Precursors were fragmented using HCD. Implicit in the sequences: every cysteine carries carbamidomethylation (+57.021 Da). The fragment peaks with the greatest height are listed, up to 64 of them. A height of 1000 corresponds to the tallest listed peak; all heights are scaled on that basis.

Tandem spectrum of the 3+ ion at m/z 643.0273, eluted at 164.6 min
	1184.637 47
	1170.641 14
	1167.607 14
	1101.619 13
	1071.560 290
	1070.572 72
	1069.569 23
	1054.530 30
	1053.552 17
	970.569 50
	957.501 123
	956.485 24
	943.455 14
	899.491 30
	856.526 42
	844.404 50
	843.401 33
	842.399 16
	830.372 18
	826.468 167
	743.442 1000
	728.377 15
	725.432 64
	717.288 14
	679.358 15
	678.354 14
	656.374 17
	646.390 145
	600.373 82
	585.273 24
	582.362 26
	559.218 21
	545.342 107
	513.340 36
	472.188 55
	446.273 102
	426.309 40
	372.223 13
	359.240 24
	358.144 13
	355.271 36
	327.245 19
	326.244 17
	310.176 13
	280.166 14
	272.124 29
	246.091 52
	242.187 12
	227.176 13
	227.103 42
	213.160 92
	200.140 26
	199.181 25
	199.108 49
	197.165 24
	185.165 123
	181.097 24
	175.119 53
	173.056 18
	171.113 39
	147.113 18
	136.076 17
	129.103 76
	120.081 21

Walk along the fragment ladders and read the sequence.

Charge 3+ and m/z 643.0273 put the neutral mass of the precursor at 1926.060 Da.

In the y series, reading runs from the C-terminus and begins at water plus a proton (19.018):
y1 175.119: +156.101 = R
y3 359.240: +184.121 = possibly A + L/I (order not shown)
y4 446.273: +87.033 = S
y5 545.342: +99.069 = V
y6 646.390: +101.048 = T
y7 743.442: +97.052 = P
y8 856.526: +113.084 = L/I
y9 970.569: +114.043 = N
y10 1101.619: +131.050 = M
Going from the last y ion to the whole peptide (MH+): 825.45 = residues left unassigned

b series, reading in from the N-terminus, initial value a proton (1.007):
b2 242.187: +241.180 = possibly K + L/I (order not shown)
b3 355.271: +113.084 = L/I
b4 426.309: +71.038 = A
b5 513.340: +87.031 = S
b6 600.373: +87.033 = S
b8 826.468: +226.095 = possibly E + P (order not shown)
b9 957.501: +131.033 = M
b10 1071.560: +114.059 = N
b11 1184.637: +113.077 = L/I

Combined: [gap 241.180]LASS[gap 226.095]MNLPTVS[gap 184.121]R. These steps give only the mass of each gap. L stands for leucine or isoleucine, which have the same mass.

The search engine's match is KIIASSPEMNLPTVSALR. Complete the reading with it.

- KI: calculated 241.179, observed 241.180
- PE: calculated 226.095, observed 226.095
- AL: calculated 184.121, observed 184.121
Total: 1926.061 Da calculated, 1926.060 Da from the precursor.

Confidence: 99%
Assignments: 743.44: y7, 1071.56: b10, 826.47: b8, 646.39: y6, 957.50: b9, 545.34: y5, 446.27: y4, 600.37: b6, 725.43: y7-H2O, 472.19: int. PEMN, 175.12: y1, 246.09: int. MN, 970.57: y9, 199.11: int. PT, 1184.64: b11, 856.53: y8, 227.10: int. PE, 426.31: b4, 171.11: int. PT-CO, 355.27: b3, 513.34: b5, 1054.53: b10-NH3, 272.12: int. SSP, 582.36: b6-H2O, 199.18: int. II-CO, 359.24: y3, 181.10: int. PT-H2O, 585.27: int. PEMNL, 1053.55: b10-H2O, 1167.61: b11-NH3, 358.14: int. PEM, 227.18: int. II, 372.22: y7++, 1101.62: y10, 242.19: b2